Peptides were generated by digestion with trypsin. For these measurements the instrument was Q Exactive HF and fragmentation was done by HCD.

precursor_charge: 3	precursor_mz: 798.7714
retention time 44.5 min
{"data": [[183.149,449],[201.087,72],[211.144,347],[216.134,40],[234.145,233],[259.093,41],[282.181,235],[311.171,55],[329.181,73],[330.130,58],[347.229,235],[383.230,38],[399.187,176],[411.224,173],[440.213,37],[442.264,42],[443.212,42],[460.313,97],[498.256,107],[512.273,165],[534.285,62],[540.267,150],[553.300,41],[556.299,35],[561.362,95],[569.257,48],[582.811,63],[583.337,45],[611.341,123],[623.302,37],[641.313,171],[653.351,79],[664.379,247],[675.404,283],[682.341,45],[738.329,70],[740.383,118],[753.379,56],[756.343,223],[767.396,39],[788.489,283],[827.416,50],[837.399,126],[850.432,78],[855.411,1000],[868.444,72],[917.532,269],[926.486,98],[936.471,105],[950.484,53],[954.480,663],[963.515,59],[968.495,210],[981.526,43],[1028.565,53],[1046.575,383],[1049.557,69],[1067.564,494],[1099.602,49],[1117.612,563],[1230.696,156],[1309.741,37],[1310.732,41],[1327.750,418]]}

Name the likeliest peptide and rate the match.
VPTAELEDVLPLAEEINTILSK
Certainty: 0.99

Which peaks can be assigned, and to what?
183.149 internal-LP-CO, 201.087 internal-AE, 211.144 internal-LP, 216.134 y2-H2O, 234.145 y2, 259.093 internal-EE, 282.181 internal-PLA, 311.171 internal-INT-H2O, 329.181 internal-INT, 330.130 internal-AEE, 347.229 y3, 399.187 internal-PTAE, 411.224 internal-PLAE, 442.264 internal-INTI, 443.212 internal-AELE, 460.313 y4, 498.256 b5, 512.273 internal-PTAEL, 540.267 internal-PLAEE, 561.362 y5, 611.341 b6, 641.313 internal-PTAELE, 653.351 internal-PLAEEI, 664.379 y12++, 675.404 y6, 740.383 b7, 788.489 y7, 827.416 a8, 837.399 b8-H2O, 855.411 b8, 917.532 y8, 926.486 a9, 936.471 b9-H2O, 954.480 b9, 1028.565 y9-H2O, 1046.575 y9, 1049.557 b10-H2O, 1067.564 b10, 1099.602 y20++, 1117.612 y10, 1230.696 y11, 1309.741 y12-H2O, 1310.732 y12-NH3, 1327.750 y12

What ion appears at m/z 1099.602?
The peak at m/z 1099.602 is the ion y20++, which here means the last 20 residues (TAELEDVLPLAEEINTILSK), charge 2+.

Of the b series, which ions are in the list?
b5, b6, b7, b8, b9 and b10.